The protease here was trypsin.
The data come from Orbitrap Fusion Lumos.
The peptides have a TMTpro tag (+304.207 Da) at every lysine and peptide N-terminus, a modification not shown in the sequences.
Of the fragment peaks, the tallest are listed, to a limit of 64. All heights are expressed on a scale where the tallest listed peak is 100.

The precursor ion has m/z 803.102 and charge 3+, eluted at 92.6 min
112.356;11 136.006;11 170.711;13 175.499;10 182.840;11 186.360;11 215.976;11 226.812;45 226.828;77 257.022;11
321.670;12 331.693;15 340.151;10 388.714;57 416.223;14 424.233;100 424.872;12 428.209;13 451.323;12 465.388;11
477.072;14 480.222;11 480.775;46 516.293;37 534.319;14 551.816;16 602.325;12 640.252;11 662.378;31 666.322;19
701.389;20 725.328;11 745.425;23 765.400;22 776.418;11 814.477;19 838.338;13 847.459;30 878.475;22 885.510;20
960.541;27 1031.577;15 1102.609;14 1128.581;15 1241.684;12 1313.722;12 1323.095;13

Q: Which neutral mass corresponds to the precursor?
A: In daltons, 2406.284, from (m/z − 1.00728) × 3.

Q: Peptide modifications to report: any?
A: Yes. On the peptide: oxidation on M20.

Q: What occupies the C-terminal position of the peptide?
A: Residue: arginine (R).

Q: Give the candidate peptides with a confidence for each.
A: ASAQNALAAIDQAIVSVSAM(ox)R, probability 99%

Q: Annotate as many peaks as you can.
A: 416.223 y4-CH4SO; 428.209 int AIDQ; 480.222 y4; 534.319 b3; 602.325 y6-CH4SO; 662.378 b4; 666.322 y6; 701.389 y7-CH4SO; 776.418 b5; 814.477 y8-CH4SO; 847.459 b6; 878.475 y8; 885.510 y9-CH4SO; 960.541 b7; 1031.577 b8; 1102.609 b9; 1241.684 y12-CH4SO

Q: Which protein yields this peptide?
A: Flagellin (flaA, Q6MQQ2), residues 185 to 205.

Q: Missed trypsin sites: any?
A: No, none.

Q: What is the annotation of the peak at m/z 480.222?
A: The peak at m/z 480.222 is y4: the last 4 residues (SAMR), charge 1+.

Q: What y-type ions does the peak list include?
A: y4, y6 and y8.